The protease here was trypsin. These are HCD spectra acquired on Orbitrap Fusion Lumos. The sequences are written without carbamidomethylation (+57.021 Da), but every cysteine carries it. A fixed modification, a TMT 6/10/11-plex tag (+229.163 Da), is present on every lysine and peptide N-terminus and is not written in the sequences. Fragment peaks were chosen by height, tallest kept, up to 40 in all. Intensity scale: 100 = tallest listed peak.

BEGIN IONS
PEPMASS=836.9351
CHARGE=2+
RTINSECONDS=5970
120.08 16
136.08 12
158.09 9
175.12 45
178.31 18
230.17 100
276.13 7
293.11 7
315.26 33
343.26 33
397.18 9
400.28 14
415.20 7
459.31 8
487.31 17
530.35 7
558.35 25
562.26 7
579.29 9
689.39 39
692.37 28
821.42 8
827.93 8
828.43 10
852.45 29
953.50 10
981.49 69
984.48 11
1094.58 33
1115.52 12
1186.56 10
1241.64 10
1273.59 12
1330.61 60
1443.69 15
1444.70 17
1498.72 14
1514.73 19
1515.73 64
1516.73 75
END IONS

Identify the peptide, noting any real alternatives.
1) IGSAMYELFQER, probability 0.99

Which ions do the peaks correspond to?
tag ion = 230.17 | b7 = 981.49 | y11 = 1330.61 | y1 = 175.12 | b5 = 689.39 | b1 = 343.26 | a1 = 315.26 | b8 = 1094.58 | b6 = 852.45 | y5 = 692.37 | b4 = 558.35 | b3 = 487.31 | immonium F = 120.08 | b2 = 400.28 | y10 = 1273.59 | y8 = 1115.52 | immonium Y = 136.08 | y7 = 984.48 | b9 = 1241.64 | a7 = 953.50 | parent-NH3 2+ = 828.43 | y9 = 1186.56 | y1-NH3 = 158.09 | y4 = 579.29 | y6 = 821.42 | parent-H2O 2+ = 827.93 | a3 = 459.31 | y3-NH3 = 415.20 | int(FQ) = 276.13 | a4 = 530.35 | y4-NH3 = 562.26 | int(YE) = 293.11

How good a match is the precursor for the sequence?
Error in ppm: +3.8 (calculated m/z 836.9319).

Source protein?
Succinate--CoA ligase [ADP-forming] subunit alpha-1, mitochondrial (At5g08300, P68209), residues 331 to 342.

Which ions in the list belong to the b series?
b1, b2, b3, b4, b5, b6, b7, b8 and b9.

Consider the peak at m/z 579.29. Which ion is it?
Assignment for m/z 579.29: y4, i.e. the last 4 residues (FQER), charge 1+.